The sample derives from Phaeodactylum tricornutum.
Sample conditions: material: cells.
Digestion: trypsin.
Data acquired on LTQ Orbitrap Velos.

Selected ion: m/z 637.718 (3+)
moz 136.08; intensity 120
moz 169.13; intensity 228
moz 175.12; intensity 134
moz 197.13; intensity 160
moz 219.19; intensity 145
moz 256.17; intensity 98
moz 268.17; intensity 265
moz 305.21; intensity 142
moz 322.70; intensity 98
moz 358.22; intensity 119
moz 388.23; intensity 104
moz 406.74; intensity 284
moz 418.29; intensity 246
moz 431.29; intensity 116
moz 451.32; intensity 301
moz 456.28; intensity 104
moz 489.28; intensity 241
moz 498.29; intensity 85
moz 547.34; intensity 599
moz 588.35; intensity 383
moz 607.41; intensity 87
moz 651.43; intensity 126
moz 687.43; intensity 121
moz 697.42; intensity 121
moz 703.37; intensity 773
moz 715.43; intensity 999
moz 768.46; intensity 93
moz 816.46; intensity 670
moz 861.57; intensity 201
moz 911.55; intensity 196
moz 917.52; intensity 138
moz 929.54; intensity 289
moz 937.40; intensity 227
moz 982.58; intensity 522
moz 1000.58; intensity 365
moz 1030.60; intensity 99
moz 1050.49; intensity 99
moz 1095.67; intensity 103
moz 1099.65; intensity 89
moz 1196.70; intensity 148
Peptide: [iTRAQ8plex]-IEPAPVAILDVTVNR
Confidence: 0.90
Competing matches: none close
Bond coverage: 12 of 14
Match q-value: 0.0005
Protein match: Peptidase M11 gametolysin domain-containing protein (PHATRDRAFT_49604, B7GB68)
Residues: 235-249
Protein's organism: Phaeodactylum tricornutum
Observed mass: 1910.132 Da
Peaks accounted for: 169.13 is internal PV-CO, 175.12 is y1, 197.13 is internal PV, 268.17 is internal APV, 388.23 is y3, 418.29 is b1, 489.28 is y4, 547.34 is b2, 588.35 is y5, 687.43 is a4, 697.42 is b4-H2O, 703.37 is y6, 715.43 is b4, 816.46 is y7, 911.55 is b6, 929.54 is y8, 982.58 is b7, 1000.58 is y9, 1095.67 is b8, 1099.65 is y10, 1196.70 is y11